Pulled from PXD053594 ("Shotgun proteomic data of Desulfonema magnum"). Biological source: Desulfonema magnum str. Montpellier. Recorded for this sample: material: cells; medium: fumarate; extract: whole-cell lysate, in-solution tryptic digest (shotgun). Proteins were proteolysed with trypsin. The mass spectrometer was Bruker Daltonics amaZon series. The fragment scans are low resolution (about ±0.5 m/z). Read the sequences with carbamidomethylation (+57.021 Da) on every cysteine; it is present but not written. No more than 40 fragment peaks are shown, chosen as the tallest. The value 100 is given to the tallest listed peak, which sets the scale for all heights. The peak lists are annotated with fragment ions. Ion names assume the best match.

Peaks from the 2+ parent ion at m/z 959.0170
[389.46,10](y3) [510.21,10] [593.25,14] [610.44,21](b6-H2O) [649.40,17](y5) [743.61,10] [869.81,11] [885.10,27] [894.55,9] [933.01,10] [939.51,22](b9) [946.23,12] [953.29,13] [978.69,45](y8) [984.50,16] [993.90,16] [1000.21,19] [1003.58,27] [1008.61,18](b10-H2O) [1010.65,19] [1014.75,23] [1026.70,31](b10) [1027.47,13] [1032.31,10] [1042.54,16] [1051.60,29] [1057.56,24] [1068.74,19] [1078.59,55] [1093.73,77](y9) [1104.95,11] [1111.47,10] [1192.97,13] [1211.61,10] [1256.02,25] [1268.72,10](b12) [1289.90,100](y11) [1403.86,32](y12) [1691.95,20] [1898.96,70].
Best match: LLSSLNPVDSLEFLLEK
How sure: 99%
Modifications: none
Formula: C88H145N19O28
Theoretical neutral mass: 1916.0506 Da
Share of listed intensity explained: 41%
Protein match: Transcription termination factor Rho (rho, A0A975BNJ8)
Organism: Desulfonema magnum
Neutral mass: 1916.019 Da
Order taken from the database: L1-L5, P7-V8, L11-E12, F13-L14, L15-K17